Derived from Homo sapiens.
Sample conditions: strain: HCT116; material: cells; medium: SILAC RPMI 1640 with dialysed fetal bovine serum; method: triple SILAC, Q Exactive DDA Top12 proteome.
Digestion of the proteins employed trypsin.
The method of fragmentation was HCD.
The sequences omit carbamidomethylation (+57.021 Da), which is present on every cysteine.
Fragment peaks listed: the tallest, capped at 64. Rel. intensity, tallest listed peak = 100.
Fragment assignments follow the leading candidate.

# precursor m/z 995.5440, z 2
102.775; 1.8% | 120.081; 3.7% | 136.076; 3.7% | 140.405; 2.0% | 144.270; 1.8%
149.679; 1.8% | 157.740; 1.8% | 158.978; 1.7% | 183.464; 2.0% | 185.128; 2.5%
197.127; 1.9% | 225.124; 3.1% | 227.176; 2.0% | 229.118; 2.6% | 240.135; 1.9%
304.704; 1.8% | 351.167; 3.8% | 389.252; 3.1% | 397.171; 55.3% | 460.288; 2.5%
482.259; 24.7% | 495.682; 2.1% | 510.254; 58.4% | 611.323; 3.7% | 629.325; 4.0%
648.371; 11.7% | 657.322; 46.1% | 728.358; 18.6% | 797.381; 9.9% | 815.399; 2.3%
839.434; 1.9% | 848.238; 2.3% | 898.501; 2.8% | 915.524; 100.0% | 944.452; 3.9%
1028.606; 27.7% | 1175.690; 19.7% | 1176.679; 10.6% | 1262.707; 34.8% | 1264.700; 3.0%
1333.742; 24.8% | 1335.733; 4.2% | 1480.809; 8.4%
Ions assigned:
ion	m/z
y9+	915.524
b5+	510.254
b4+	397.171
b6+	657.322
y12+	1262.707
y10+	1028.606
y13+	1333.742
a5+	482.259
y11+	1175.690
b7+	728.358
y6+	648.371
b8-H2O+	797.381
y14+	1480.809
a6+	629.325
b9-H2O+	944.452
immonium F	120.081
b2+	225.124
y3+	389.252
y9-NH3+	898.501
internal DL	229.118
y4+	460.288
internal AL	185.128
b8+	815.399
a2+	197.127
Peptide: [-17.0265]-QLGDLFASFLPGISTALTR, very likely, 90%
Modified residues: cyclisation to pyroglutamate on the N-terminus | Elemental formula: C92H144N22O27 | Calculated mass: 1989.0571 Da | Intensity explained: 90% | Bonds covered: 11 of 18 | From protein: TELO2-interacting protein 1 homolog (TTI1, O43156) | Species: Homo sapiens